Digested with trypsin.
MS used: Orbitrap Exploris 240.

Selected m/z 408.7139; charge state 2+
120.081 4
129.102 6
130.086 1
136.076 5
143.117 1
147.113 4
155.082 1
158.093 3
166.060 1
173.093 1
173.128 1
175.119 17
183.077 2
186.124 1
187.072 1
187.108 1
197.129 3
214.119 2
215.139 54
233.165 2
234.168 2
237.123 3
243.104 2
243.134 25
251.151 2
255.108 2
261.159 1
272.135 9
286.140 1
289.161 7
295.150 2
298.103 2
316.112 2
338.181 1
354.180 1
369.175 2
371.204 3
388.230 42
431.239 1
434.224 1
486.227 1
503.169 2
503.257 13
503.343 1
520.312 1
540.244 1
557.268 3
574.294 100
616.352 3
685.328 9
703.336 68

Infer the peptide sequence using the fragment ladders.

The neutral mass calculated from the precursor m/z 408.7139 and charge 2+ is 815.413 Da.

y ions read from the C-terminal end; the starting point is water plus a proton (19.018):
y1 175.119: +156.101 = R
y2 289.161: +114.042 = N
y3 388.230: +99.069 = V
y4 503.257: +115.027 = D
y5 574.294: +71.037 = A
y6 703.336: +129.042 = E
Final y -> MH+: 113.08 = L/I

The spectrum matches IEADVNR, whose calculated mass is 815.414 Da. Note that the steps do not separate L from I.

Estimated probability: 99%
Fragment annotation:
y1-NH3: 158.093
y1: 175.119
VN-CO internal: 186.124
AD internal: 187.072
VN internal: 214.119
a2: 215.139
b2: 243.134
y2-NH3: 272.135
ADV internal: 286.140
y2: 289.161
EAD-H2O internal: 298.103
EAD internal: 316.112
y3-NH3: 371.204
y3: 388.230
y4-NH3: 486.227
y4: 503.257
y5-NH3: 557.268
y5: 574.294
y6-H2O: 685.328
y6: 703.336